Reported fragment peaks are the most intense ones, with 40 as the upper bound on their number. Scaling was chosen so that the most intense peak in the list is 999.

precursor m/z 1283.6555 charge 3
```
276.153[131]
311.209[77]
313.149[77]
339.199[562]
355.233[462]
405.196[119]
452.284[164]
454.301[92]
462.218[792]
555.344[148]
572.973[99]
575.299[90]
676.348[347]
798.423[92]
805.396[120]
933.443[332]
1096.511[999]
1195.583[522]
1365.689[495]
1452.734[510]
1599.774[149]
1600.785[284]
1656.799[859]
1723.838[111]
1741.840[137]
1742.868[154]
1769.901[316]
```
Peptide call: LQLVTGGEAQNSVEDLSPQILGFSGLVYQETIGEEK, secure, 99%
Matched intensity: 96% | Backbone bonds with an ion: 19 of 35 | Taxon: Saccharomyces cerevisiae
Explained peaks:
- y(9), 1096.511
- y(15), 1656.799
- y(4), 462.218
- int(PQI), 339.199
- y(10), 1195.583
- y(13), 1452.734
- y(12), 1365.689
- b(3), 355.233
- y(6), 676.348
- y(8), 933.443
- y(16), 1769.901
- y(14)+i, 1600.785
- int(PQIL), 452.284
- y(14), 1599.774
- b(5), 555.344
- b(17), 1741.840
- y(2), 276.153
- y(7), 805.396
- y(3), 405.196
- b(17)-18, 1723.838
- b(4), 454.301
- b(8), 798.423
- y(5), 575.299
- int(SPQ), 313.149

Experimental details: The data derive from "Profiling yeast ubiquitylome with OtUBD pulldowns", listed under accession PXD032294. Organism: Saccharomyces cerevisiae. Recorded for this sample: material: whole cell lysate, affinity pulldown eluate; medium: YPD; time: mid-exponential phase. Proteins were proteolysed with trypsin. Instrument used: Q Exactive.